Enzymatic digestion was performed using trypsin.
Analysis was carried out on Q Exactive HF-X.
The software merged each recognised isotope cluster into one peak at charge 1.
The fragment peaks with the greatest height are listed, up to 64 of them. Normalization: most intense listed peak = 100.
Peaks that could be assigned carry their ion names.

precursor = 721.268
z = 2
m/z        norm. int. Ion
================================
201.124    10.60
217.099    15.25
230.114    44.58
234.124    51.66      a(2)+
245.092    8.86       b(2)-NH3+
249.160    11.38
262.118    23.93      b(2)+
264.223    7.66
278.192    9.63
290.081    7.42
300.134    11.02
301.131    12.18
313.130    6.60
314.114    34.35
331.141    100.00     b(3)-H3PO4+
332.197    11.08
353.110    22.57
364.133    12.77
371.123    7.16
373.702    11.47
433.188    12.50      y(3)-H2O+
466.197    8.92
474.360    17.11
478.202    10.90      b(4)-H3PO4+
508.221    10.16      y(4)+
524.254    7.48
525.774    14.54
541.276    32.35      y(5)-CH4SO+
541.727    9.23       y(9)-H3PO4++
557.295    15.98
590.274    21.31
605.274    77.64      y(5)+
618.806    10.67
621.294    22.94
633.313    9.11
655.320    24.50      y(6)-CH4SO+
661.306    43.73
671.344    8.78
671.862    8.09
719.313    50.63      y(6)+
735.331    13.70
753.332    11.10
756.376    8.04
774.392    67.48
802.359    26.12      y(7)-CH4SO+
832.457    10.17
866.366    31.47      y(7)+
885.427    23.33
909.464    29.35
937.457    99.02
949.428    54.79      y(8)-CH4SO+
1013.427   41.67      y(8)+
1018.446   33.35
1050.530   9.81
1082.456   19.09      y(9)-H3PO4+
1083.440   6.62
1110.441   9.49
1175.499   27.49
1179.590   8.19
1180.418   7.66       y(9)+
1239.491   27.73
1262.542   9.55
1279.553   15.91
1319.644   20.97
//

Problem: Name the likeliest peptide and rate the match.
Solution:
* NFS[+79.9663]FM[+15.9949]NPGM[+15.9949]ER, very strong